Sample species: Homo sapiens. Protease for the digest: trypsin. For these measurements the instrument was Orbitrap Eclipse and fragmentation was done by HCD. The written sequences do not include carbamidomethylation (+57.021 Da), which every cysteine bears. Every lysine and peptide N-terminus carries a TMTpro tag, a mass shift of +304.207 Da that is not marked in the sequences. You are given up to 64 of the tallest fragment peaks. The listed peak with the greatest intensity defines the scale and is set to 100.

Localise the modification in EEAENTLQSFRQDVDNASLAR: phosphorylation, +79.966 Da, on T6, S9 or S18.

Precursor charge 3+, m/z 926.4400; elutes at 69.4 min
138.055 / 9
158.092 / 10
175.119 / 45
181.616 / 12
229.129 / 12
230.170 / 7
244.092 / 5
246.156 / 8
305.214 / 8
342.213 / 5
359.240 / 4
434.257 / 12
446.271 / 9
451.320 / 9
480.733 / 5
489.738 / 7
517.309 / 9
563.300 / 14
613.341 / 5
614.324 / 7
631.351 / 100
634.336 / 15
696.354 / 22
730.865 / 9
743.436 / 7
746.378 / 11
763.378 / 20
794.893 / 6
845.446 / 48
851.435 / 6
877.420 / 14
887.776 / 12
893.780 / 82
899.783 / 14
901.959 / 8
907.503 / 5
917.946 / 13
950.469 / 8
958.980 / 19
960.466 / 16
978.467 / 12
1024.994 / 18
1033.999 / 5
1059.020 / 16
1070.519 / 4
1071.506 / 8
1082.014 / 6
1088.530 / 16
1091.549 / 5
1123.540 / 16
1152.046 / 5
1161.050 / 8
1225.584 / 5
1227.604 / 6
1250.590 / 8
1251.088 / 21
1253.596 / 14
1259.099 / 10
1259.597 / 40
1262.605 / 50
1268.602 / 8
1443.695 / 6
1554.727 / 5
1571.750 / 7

b6 at 978.467 and b7 at 1091.549 will fit S9 but will not fit T6. With the modification on S9 there is a fit to y6 at 631.351, y12++ at 696.354 and y8 at 845.446; with it on S18 there is not. The answer is S9, corresponding to EEAENTLQS(ph)FRQDVDNASLAR.

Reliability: almost certain, 99%
Identified fragments:
m/z 175.12: y1
m/z 246.16: y2
m/z 359.24: y3
m/z 446.27: y4
m/z 517.31: y5
m/z 631.35: y6
m/z 746.38: y7
m/z 845.45: y8
m/z 960.47: y9
m/z 1088.53: y10
m/z 696.35: y12++
m/z 434.26: b1
m/z 563.30: b2
m/z 634.34: b3
m/z 763.38: b4
m/z 877.42: b5
m/z 978.47: b6
m/z 1091.55: b7
m/z 158.09: y1-NH3
m/z 229.13: y2-NH3
m/z 342.21: y3-NH3
m/z 613.34: y6-H2O
m/z 614.32: y6-NH3
m/z 1070.52: y10-H2O
m/z 1071.51: y10-NH3
m/z 1227.60: y11-NH3
m/z 730.87: y13-H3PO4++
m/z 794.89: y14-H3PO4++
m/z 851.44: y15-H3PO4++
m/z 901.96: y16-H3PO4++
m/z 958.98: y17-H3PO4++
m/z 1059.02: y19-H3PO4++
m/z 1123.54: y20-H3PO4++
m/z 917.95: b13-H3PO4++
m/z 1024.99: b15-H3PO4++
m/z 1082.01: b16-H3PO4++
m/z 1161.05: b18-H3PO4++
m/z 950.47: a6
m/z 893.78: precursor-H3PO4+++
m/z 244.09: internal EN
m/z 305.21: cleaved tag